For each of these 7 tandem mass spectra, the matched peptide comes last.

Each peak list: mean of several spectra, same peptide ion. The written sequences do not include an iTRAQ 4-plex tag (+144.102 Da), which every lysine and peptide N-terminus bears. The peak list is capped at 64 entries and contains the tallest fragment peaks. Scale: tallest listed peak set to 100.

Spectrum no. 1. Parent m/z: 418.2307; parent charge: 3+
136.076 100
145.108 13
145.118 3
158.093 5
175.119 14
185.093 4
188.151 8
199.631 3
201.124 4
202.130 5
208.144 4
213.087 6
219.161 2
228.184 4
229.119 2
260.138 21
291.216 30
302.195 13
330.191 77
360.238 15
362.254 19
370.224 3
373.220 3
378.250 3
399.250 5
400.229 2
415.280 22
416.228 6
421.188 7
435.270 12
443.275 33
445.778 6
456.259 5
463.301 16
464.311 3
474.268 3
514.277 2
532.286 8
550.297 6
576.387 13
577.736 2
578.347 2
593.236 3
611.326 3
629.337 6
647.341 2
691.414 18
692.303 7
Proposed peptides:
- GQIYPDGSK	0.99
Elemental formula: C50[13C]6H89N13[15N]2O17 | Explained intensity: 64%
Annotation:
136.076 100 imm Y
145.108 13 whole tag
145.118 3 ?
158.093 5 ?
175.119 14 ?
185.093 4 int. PD-CO
188.151 8 ?
199.631 3 ?
201.124 4 ?
202.130 5 b1
208.144 4 ?
213.087 6 int. PD
219.161 2 ?
228.184 4 ?
229.119 2 ?
260.138 21 ?
291.216 30 y1
302.195 13 a2
330.191 77 b2
360.238 15 y2-H2O
362.254 19 ?
370.224 3 ?
373.220 3 ?
378.250 3 y2
399.250 5 ?
400.229 2 ?
415.280 22 a3
416.228 6 ?
421.188 7 ?
435.270 12 y3
443.275 33 b3
445.778 6 ?
456.259 5 ?
463.301 16 ?
464.311 3 ?
474.268 3 ?
514.277 2 ?
532.286 8 y4-H2O
550.297 6 y4
576.387 13 ?
577.736 2 ?
578.347 2 ?
593.236 3 ?
611.326 3 ?
629.337 6 y5-H2O
647.341 2 ?
691.414 18 ?
692.303 7 ?

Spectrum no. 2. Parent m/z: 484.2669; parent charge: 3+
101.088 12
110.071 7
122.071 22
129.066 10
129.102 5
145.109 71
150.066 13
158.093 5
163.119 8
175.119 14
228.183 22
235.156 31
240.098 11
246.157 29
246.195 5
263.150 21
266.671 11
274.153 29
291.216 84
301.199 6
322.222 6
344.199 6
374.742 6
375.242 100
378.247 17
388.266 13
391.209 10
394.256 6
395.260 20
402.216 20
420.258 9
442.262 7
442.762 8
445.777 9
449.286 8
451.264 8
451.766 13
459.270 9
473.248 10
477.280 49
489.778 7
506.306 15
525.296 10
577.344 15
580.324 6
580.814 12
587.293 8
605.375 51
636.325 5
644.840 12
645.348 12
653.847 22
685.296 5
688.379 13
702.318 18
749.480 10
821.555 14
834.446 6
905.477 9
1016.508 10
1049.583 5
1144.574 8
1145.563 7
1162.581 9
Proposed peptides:
- EQANDKGEK	0.99
Elemental formula: C52[13C]9H103N16[15N]3O21 | Explained intensity: 44%
Annotation:
101.088 12 ?
110.071 7 ?
122.071 22 ?
129.066 10 ?
129.102 5 ?
145.109 71 whole tag
150.066 13 ?
158.093 5 ?
163.119 8 ?
175.119 14 ?
228.183 22 ?
235.156 31 ?
240.098 11 ?
246.157 29 a1
246.195 5 ?
263.150 21 ?
266.671 11 ?
274.153 29 b1
291.216 84 y1
301.199 6 ?
322.222 6 ?
344.199 6 ?
374.742 6 ?
375.242 100 y4++
378.247 17 ?
388.266 13 ?
391.209 10 ?
394.256 6 ?
395.260 20 ?
402.216 20 ?
420.258 9 y2
442.262 7 ?
442.762 8 ?
445.777 9 ?
449.286 8 ?
451.264 8 ?
451.766 13 ?
459.270 9 y3-H2O
473.248 10 b3
477.280 49 y3
489.778 7 y6++
506.306 15 ?
525.296 10 y7++
577.344 15 ?
580.324 6 y8-H2O++
580.814 12 ?
587.293 8 b4
605.375 51 ?
636.325 5 ?
644.840 12 ?
645.348 12 ?
653.847 22 ?
685.296 5 b5-NH3
688.379 13 ?
702.318 18 b5
749.480 10 y4
821.555 14 ?
834.446 6 ?
905.477 9 ?
1016.508 10 ?
1049.583 5 y7
1144.574 8 ?
1145.563 7 ?
1162.581 9 ?

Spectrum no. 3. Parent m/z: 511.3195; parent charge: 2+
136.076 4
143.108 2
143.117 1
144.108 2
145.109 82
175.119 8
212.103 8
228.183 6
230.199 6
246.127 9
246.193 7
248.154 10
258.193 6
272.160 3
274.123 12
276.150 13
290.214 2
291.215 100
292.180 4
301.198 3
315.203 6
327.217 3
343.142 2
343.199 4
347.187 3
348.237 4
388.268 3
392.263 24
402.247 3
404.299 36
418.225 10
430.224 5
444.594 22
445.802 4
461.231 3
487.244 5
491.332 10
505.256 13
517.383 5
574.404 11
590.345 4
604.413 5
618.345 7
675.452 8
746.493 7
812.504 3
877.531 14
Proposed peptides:
- MATGLIK	0.99
Elemental formula: C40[13C]6H84N10[15N]2O11S | Explained intensity: 62%
Annotation:
136.076 4 ?
143.108 2 ?
143.117 1 ?
144.108 2 ?
145.109 82 whole tag
175.119 8 ?
212.103 8 ?
228.183 6 ?
230.199 6 ?
246.127 9 ?
246.193 7 ?
248.154 10 a1
258.193 6 ?
272.160 3 int. TGL
274.123 12 ?
276.150 13 b1
290.214 2 ?
291.215 100 y1
292.180 4 ?
301.198 3 ?
315.203 6 ?
327.217 3 ?
343.142 2 ?
343.199 4 int. ATGL
347.187 3 b2
348.237 4 ?
388.268 3 ?
392.263 24 ?
402.247 3 ?
404.299 36 y2
418.225 10 ?
430.224 5 b3-H2O
444.594 22 ?
445.802 4 ?
461.231 3 ?
487.244 5 b4-H2O
491.332 10 ?
505.256 13 b4
517.383 5 y3
574.404 11 y4
590.345 4 a5
604.413 5 ?
618.345 7 b5
675.452 8 y5
746.493 7 y6
812.504 3 ?
877.531 14 ?

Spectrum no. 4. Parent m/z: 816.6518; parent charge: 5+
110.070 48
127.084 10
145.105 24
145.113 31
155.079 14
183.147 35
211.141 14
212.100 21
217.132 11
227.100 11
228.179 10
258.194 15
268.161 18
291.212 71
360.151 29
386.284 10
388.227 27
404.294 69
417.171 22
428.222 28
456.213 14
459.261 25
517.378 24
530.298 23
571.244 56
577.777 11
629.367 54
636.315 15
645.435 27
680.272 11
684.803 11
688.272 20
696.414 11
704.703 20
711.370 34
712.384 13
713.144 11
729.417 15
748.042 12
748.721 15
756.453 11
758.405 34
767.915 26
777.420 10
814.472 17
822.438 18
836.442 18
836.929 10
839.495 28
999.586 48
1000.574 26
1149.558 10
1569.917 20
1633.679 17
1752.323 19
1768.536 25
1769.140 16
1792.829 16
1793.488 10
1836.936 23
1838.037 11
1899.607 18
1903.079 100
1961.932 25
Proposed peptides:
- ITNGLDFEDKLHPGGPFDPLGLAKDPEQGALLK	0.90
Elemental formula: C175[13C]12H296N44[15N]4O53 | Explained intensity: 57%
Annotation:
110.070 48 imm H
127.084 10 int. PG-CO
145.105 24 whole tag
145.113 31 ?
155.079 14 int. PG
183.147 35 int. PL-CO
211.141 14 int. PL
212.100 21 int. PGG
217.132 11 ?
227.100 11 int. PE
228.179 10 ?
258.194 15 b1
268.161 18 int. PLG
291.212 71 y1
360.151 29 int. PFD
386.284 10 y2-H2O
388.227 27 int. DK
404.294 69 y2
417.171 22 int. GPFD
428.222 28 ?
456.213 14 int. PGGPF
459.261 25 int. AKD
517.378 24 y3
530.298 23 b4
571.244 56 int. PGGPFD
577.777 11 ?
629.367 54 ?
636.315 15 ?
645.435 27 y5
680.272 11 ?
684.803 11 ?
688.272 20 ?
696.414 11 ?
704.703 20 ?
711.370 34 b10++
712.384 13 ?
713.144 11 ?
729.417 15 y11++
748.042 12 b18+++
748.721 15 ?
756.453 11 y6-NH3
758.405 34 b6
767.915 26 b11++
777.420 10 ?
814.472 17 y13++
822.438 18 ?
836.442 18 b12++
836.929 10 ?
839.495 28 ?
999.586 48 y8
1000.574 26 y8 13C
1149.558 10 b9
1569.917 20 ?
1633.679 17 ?
1752.323 19 ?
1768.536 25 ?
1769.140 16 ?
1792.829 16 ?
1793.488 10 ?
1836.936 23 ?
1838.037 11 ?
1899.607 18 ?
1903.079 100 ?
1961.932 25 ?

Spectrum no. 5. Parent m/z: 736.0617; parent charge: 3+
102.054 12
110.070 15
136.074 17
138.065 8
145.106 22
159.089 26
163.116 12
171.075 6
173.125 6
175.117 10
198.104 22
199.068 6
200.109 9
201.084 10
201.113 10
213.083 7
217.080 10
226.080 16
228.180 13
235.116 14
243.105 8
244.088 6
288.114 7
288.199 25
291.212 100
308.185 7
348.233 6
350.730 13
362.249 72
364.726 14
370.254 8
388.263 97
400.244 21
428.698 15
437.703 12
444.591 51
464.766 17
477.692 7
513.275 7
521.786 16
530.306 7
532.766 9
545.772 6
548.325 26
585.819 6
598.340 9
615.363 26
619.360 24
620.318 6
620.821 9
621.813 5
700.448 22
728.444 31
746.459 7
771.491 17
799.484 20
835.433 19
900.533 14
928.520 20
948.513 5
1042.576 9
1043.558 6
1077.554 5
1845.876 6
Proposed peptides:
- RVSAGLAENQ(deam)SLSEAWAK	0.90
- RVSAGLAEN(deam)QSLSEAWAK	0.10
Elemental formula: C90[13C]6H156N26[15N]2O31 | Explained intensity: 57%
Annotation, taking the likeliest candidate:
102.054 12 imm E
110.070 15 ?
136.074 17 ?
138.065 8 ?
145.106 22 whole tag
159.089 26 imm W
163.116 12 ?
171.075 6 ?
173.125 6 ?
175.117 10 ?
198.104 22 ?
199.068 6 int. Q(deam)S-H2O
200.109 9 ?
201.084 10 int. AE
201.113 10 ?
213.083 7 ?
217.080 10 int. Q(deam)S
226.080 16 int. EN-H2O
228.180 13 ?
235.116 14 ?
243.105 8 ?
244.088 6 int. EN
288.114 7 int. SEA
288.199 25 ?
291.212 100 y1
308.185 7 b5++
348.233 6 ?
350.730 13 ?
362.249 72 y2
364.726 14 b6++
370.254 8 ?
388.263 97 ?
400.244 21 b7++
428.698 15 ?
437.703 12 ?
444.591 51 ?
464.766 17 b8++
477.692 7 ?
513.275 7 b9-NH3++
521.786 16 b9++
530.306 7 ?
532.766 9 ?
545.772 6 ?
548.325 26 y3
585.819 6 ?
598.340 9 b5-NH3
615.363 26 b5
619.360 24 y4
620.318 6 ?
620.821 9 b11-H2O++
621.813 5 ?
700.448 22 a6
728.444 31 b6
746.459 7 ?
771.491 17 a7
799.484 20 b7
835.433 19 y6
900.533 14 a8
928.520 20 b8
948.513 5 y7
1042.576 9 ?
1043.558 6 ?
1077.554 5 ?
1845.876 6 ?

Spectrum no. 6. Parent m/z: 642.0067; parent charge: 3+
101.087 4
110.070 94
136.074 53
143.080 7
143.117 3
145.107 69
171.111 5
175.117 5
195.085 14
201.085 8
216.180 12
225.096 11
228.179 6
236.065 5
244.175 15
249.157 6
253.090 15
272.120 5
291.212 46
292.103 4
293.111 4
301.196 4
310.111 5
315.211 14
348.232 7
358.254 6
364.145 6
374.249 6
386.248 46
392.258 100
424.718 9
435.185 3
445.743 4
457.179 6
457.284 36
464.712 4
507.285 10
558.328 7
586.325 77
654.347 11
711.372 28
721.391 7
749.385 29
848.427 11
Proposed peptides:
- VAAAEYIVDHGFDTK	0.99
Elemental formula: C82[13C]6H134N20[15N]2O26 | Explained intensity: 93%
Annotation:
101.087 4 ?
110.070 94 imm H
136.074 53 imm Y
143.080 7 int. AA
143.117 3 ?
145.107 69 whole tag
171.111 5 ?
175.117 5 ?
195.085 14 int. HG
201.085 8 int. AE
216.180 12 a1
225.096 11 int. DH-CO
228.179 6 ?
236.065 5 ?
244.175 15 b1
249.157 6 ?
253.090 15 int. DH
272.120 5 int. AAE
291.212 46 y1
292.103 4 ?
293.111 4 int. EY
301.196 4 ?
310.111 5 int. DHG
315.211 14 b2
348.232 7 ?
358.254 6 a3
364.145 6 int. AEY
374.249 6 y2-H2O
386.248 46 b3
392.258 100 y2
424.718 9 y6++
435.185 3 int. AAEY
445.743 4 ?
457.179 6 int. DHGF
457.284 36 b4
464.712 4 ?
507.285 10 y3
558.328 7 a5
586.325 77 b5
654.347 11 y4
711.372 28 y5
721.391 7 a6
749.385 29 b6
848.427 11 y6

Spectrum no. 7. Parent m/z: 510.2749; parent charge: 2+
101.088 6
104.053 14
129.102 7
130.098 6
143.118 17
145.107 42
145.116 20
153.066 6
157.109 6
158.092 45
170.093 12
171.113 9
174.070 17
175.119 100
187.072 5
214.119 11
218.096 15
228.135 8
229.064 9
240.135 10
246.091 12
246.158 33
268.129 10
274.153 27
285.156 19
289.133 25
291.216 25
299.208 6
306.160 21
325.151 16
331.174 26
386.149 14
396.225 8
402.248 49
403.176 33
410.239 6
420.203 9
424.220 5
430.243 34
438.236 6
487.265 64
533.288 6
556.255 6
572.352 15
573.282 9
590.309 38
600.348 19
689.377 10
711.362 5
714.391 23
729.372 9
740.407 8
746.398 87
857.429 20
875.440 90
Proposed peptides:
- EGVGLNMR	0.99
Elemental formula: C39[13C]3H74N13[15N]O13S | Explained intensity: 72%
Annotation:
101.088 6 ?
104.053 14 imm M
129.102 7 ?
130.098 6 ?
143.118 17 int. GL-CO
145.107 42 whole tag
145.116 20 ?
153.066 6 ?
157.109 6 y1-H2O
158.092 45 y1-NH3
170.093 12 ?
171.113 9 int. GL
174.070 17 ?
175.119 100 y1
187.072 5 ?
214.119 11 int. GVG
218.096 15 int. NM-CO
228.135 8 int. LN
229.064 9 ?
240.135 10 ?
246.091 12 int. NM
246.158 33 a1
268.129 10 ?
274.153 27 b1
285.156 19 int. GLN
289.133 25 y2-NH3
291.216 25 ?
299.208 6 ?
306.160 21 y2
325.151 16 ?
331.174 26 b2
386.149 14 ?
396.225 8 ?
402.248 49 a3
403.176 33 y3-NH3
410.239 6 ?
420.203 9 y3
424.220 5 ?
430.243 34 b3
438.236 6 ?
487.265 64 b4
533.288 6 y4
556.255 6 ?
572.352 15 a5
573.282 9 y5-NH3
590.309 38 y5
600.348 19 b5
689.377 10 y6
711.362 5 ?
714.391 23 b6
729.372 9 y7-NH3
740.407 8 ?
746.398 87 y7
857.429 20 ?
875.440 90 ?

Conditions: This one is from Arabidopsis thaliana. Fragmentation type: HCD.